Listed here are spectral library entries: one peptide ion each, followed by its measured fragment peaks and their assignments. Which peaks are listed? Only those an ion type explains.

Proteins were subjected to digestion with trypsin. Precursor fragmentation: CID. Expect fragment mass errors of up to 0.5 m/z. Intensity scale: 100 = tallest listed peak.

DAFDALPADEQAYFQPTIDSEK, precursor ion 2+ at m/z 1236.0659
478.32   7 "y4";
520.29   5 "b5";
615.38   4 "b6-H2O";
633.24   17 "b6";
771.60   4 "y7-H2O";
789.43   62 "y7";
790.45   4 "y7 13C";
898.38   4 "b9-H2O";
900.56   16 "y8-NH3";
917.52   13 "y8";
920.05   16 "y16 2+";
976.55   12 "y17 2+";
1045.62   5 "b10";
1064.58   27 "y9";
1209.79   4 "y10-H2O";
1244.58   5 "b12";
1298.78   14 "y11";
1389.62   8 "b13-H2O";
1407.69   12 "b13";
1426.78   7 "y12";
1536.83   5 "b14-H2O";
1554.79   13 "b14";
1555.82   19 "y13";
1664.80   5 "b15-H2O";
1670.89   8 "y14";
1671.80   6 "y14 13C";
1682.67   31 "b15";
1683.57   16 "b15 13C";
1820.85   8 "y16-H2O";
1838.88   100 "y16";
1839.85   34 "y16 13C";
1951.98   5 "y17";
1994.03   12 "b18"
ID confidence: 99%

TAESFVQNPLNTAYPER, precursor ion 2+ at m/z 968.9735
401.18   93 "y3";
402.18   11 "y3 13C";
518.24   6 "b5-H2O";
564.22   43 "y4";
565.30   12 "y4 13C";
617.33   9 "b6-H2O or y5-H2O";
635.31   32 "y5 or b6";
736.35   28 "y6";
737.35   7 "y6 13C";
745.37   9 "b7-H2O";
763.34   8 "b7";
818.53   8 "y14 2+";
850.39   24 "y7";
851.36   13 "y7 13C";
859.32   15 "b8-H2O";
860.46   28 "b8-NH3";
861.36   6 "b8-NH3 13C";
877.37   27 "b8";
878.48   11 "b8 13C";
1060.57   100 "y9";
1061.54   55 "y9 13C";
1087.64   6 "b10";
1174.60   64 "y10";
1175.59   24 "y10 13C";
1201.66   15 "b11";
1302.65   57 "y11";
1303.72   33 "y11 13C";
1355.62   12 "b13-H2O";
1373.72   19 "b13";
1374.69   11 "b13 13C";
1401.76   16 "y12";
1402.66   17 "y12 13C";
1518.75   22 "b14-H2O";
1519.76   46 "b14-NH3";
1520.79   15 "b14-NH3 13C";
1536.76   67 "b14";
1537.70   56 "b14 13C"
ID confidence: 99%

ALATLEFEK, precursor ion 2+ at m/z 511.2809
157.10   6 "a2";
185.08   11 "b2";
256.13   6 "b3";
276.20   1 "y2";
339.29   2 "b4-H2O";
357.28   5 "b4";
410.36   3 "y7-H2O 2+";
419.21   6 "y7 2+";
423.13   4 "y3";
452.33   5 "b5-H2O";
470.40   4 "b5";
476.01   4 "y8 2+";
502.35   100 "prec-H2O 2+";
552.30   14 "y4";
553.39   3 "y4 13C";
599.41   3 "b6";
665.42   15 "y5";
666.44   2 "y5 13C";
766.45   25 "y6";
767.41   4 "y6 13C";
819.55   3 "y7-H2O";
837.46   80 "y7";
838.45   15 "y7 13C";
875.54   4 "b8"
ID confidence: 99%

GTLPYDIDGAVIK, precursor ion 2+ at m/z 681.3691
254.15   4 "b3-H2O";
487.44   2 "y5";
545.94   100 "y10 2+";
602.45   26 "y6";
603.61   1 "y6 13C";
672.55   7 "prec-H2O 2+";
715.44   3 "y7";
760.32   2 "b7";
830.54   4 "y8";
831.58   1 "y8 13C";
993.69   2 "y9";
1090.63   30 "y10";
1091.68   8 "y10 13C"
ID confidence: 99%